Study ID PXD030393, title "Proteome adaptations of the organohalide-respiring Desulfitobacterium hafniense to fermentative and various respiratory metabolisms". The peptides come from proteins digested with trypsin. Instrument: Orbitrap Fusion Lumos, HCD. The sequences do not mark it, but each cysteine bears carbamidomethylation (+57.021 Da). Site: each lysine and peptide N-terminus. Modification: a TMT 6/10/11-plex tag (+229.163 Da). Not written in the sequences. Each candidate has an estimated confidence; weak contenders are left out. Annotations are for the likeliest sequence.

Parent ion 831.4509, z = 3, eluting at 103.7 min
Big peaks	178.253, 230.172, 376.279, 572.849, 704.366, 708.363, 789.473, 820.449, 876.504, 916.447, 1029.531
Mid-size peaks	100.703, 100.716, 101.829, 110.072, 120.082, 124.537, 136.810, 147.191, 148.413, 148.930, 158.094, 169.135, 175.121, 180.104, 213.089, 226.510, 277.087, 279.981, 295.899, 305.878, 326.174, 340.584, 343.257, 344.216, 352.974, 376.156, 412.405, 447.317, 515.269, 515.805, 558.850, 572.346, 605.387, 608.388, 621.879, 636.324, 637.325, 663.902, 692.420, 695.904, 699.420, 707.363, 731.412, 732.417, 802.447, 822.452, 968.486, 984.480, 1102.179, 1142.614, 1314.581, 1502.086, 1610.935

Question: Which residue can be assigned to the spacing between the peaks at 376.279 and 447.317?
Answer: The match is alanine (A): gap 71.038, residue mass 71.037.

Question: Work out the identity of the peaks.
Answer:
  376.28 y1
  447.32 y2
  605.39 y4
  692.42 y5
  789.47 y6
  876.50 y7
  704.37 b5
  916.45 b7
  1029.53 b8
  1142.61 b9
  326.17 int(PDL)
  376.16 int(M(ox)EV)
  230.17 tag ion

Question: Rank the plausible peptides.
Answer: GCLGSPDLIM(ox)EVVSPSSAAK (99%)

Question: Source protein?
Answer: Putative restriction endonuclease domain-containing protein (Dhaf_4198, B8FTW3), residues 112 to 131.